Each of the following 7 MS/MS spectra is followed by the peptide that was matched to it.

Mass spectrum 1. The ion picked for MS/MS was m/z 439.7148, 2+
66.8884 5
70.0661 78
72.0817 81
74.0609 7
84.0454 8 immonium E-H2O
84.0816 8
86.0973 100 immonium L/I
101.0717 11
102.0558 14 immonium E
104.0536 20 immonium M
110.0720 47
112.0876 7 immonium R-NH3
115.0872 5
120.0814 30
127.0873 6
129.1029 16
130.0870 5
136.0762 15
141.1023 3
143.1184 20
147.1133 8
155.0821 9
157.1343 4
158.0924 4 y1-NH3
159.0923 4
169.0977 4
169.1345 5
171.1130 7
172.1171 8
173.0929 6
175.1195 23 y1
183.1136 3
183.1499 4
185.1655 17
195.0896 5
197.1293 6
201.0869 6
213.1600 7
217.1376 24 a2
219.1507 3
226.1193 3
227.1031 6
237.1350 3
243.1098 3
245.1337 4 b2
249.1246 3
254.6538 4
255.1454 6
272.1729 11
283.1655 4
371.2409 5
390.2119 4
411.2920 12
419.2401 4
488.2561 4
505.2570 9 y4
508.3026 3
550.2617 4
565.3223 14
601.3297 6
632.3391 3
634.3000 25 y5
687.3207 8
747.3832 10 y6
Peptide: MLEC(cam)LGR
Conf.: 90%
Error: +0.1 ppm
Cleavages seen: 4 of 6
Measured neutral mass: 877.415 Da

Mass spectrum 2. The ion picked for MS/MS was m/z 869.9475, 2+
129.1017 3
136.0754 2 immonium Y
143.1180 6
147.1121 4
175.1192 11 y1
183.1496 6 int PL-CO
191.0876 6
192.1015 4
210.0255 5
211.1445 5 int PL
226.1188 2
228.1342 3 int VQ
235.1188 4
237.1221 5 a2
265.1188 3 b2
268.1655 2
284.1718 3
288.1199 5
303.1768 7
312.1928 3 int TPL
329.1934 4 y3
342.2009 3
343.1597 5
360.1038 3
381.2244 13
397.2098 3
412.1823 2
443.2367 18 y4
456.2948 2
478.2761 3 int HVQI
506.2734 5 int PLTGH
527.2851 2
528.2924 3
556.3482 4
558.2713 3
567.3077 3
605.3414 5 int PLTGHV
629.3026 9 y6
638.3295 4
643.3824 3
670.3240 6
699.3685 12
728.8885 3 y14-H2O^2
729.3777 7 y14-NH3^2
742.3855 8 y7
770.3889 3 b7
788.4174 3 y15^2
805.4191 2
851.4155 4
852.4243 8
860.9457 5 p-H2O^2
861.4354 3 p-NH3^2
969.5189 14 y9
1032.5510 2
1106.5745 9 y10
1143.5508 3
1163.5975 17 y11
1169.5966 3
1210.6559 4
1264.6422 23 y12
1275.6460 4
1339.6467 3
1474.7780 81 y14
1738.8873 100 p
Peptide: YTPLTGHVQIADNPGR
Conf.: 99%
Error: +0.4 ppm
Cleavages seen: 11 of 15
Measured neutral mass: 1737.880 Da

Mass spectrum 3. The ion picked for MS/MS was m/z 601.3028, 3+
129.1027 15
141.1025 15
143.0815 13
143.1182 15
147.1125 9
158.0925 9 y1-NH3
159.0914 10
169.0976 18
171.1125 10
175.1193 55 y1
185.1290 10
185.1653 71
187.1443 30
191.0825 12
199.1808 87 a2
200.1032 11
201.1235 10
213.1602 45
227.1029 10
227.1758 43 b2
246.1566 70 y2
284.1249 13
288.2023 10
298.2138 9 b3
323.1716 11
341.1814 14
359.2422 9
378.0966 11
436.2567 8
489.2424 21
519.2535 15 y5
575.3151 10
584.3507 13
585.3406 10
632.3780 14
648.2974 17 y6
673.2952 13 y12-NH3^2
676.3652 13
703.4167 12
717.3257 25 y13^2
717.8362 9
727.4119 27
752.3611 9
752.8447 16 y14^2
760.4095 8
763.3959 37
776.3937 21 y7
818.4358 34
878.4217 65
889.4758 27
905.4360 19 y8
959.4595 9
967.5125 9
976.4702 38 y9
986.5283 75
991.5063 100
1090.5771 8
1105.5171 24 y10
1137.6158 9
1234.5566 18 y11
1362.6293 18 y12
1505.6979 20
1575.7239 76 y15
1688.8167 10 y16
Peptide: LLAAAQEEAEKEASDAR
Conf.: 99%
Error: +0.7 ppm
Cleavages seen: 14 of 16
Measured neutral mass: 1800.887 Da

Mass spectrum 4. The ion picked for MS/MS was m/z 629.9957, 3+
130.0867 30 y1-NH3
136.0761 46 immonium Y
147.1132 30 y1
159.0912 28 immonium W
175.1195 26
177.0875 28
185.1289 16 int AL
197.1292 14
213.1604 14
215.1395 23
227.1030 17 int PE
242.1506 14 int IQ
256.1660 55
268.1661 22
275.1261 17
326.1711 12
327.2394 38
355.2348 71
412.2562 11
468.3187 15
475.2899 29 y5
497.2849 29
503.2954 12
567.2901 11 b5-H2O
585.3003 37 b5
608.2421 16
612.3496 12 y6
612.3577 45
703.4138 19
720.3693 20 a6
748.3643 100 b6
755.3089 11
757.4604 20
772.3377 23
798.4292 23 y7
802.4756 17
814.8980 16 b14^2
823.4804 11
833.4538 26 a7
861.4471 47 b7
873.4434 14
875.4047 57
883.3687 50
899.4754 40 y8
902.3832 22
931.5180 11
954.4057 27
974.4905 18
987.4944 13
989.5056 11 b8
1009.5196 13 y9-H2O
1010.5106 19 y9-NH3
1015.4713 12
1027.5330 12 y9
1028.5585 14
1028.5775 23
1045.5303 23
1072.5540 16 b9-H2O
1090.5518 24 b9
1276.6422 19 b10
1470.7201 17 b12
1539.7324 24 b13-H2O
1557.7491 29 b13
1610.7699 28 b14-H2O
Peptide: RPETTYIQTWHGSALK
Conf.: 99%
Error: +0.7 ppm
Cleavages seen: 11 of 15
Measured neutral mass: 1886.965 Da

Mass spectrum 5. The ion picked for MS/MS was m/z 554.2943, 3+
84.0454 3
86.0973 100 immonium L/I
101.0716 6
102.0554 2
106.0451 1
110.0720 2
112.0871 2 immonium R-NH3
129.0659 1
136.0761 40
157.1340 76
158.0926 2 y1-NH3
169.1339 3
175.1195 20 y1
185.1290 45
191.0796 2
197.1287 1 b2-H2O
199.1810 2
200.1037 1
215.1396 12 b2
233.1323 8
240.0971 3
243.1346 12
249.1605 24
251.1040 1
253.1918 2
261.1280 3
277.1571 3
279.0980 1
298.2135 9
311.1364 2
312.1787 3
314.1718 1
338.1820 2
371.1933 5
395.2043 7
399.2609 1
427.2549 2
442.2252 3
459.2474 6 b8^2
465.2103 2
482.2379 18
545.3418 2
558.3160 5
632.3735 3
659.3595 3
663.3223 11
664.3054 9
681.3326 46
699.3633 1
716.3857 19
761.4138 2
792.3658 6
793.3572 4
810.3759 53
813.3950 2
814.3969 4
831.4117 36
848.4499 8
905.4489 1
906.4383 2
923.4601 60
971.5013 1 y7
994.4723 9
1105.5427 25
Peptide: TIARM(ox)TNIKFFM(ox)R
Conf.: 90%
Error: +1.3 ppm
Cleavages seen: 4 of 12
Measured neutral mass: 1659.861 Da

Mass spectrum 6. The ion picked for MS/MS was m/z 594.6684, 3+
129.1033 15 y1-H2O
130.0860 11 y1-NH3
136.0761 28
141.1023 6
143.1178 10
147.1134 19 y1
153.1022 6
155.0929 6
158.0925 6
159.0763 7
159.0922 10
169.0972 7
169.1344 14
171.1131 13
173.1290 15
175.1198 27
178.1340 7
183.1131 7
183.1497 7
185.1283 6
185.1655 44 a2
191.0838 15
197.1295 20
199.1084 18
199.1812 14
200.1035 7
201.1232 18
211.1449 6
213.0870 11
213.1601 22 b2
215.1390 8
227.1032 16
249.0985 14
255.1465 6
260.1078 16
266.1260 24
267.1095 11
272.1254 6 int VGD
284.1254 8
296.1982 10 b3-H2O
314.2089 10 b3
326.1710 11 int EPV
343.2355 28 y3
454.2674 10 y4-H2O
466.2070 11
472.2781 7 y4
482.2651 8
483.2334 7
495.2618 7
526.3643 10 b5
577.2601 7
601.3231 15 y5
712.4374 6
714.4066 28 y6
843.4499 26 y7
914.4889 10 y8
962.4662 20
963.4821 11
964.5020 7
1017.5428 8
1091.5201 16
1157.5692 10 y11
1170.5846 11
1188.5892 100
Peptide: LVTVLVGDAAEIEEPVK
Conf.: 99%
Error: +0.6 ppm
Cleavages seen: 11 of 16
Measured neutral mass: 1780.983 Da

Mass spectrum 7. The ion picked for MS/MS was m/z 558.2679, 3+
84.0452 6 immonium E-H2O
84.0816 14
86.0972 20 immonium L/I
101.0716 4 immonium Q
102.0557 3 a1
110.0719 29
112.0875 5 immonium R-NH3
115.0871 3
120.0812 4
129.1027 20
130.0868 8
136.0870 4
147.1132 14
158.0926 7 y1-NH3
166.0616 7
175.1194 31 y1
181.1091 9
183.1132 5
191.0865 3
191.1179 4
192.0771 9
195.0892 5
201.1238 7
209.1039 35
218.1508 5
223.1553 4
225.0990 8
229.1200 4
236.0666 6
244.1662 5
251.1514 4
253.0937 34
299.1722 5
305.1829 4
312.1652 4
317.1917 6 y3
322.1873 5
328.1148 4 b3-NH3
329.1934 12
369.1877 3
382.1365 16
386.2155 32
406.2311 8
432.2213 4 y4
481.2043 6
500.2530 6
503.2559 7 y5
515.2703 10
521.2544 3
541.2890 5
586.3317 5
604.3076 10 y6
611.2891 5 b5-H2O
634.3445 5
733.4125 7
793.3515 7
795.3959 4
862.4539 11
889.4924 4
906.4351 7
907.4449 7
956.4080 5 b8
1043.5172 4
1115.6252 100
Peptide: ESQRQPDDLTADAAR
Conf.: 90%
Error: +0.4 ppm
Cleavages seen: 6 of 14
Measured neutral mass: 1671.782 Da

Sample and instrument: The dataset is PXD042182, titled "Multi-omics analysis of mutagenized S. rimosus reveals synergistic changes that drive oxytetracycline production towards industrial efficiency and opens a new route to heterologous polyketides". Derived from Streptomyces rimosus subsp. rimosus. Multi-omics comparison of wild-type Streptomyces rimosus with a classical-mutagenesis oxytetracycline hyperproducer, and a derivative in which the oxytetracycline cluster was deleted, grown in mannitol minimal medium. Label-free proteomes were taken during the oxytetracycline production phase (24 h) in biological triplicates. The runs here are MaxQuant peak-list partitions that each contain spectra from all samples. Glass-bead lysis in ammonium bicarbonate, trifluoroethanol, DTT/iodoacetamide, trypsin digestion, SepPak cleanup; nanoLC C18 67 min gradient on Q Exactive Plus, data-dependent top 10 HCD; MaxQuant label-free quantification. For digestion, trypsin was used. Where isotope peaks gave a fragment's charge, it was converted to its singly charged m/z.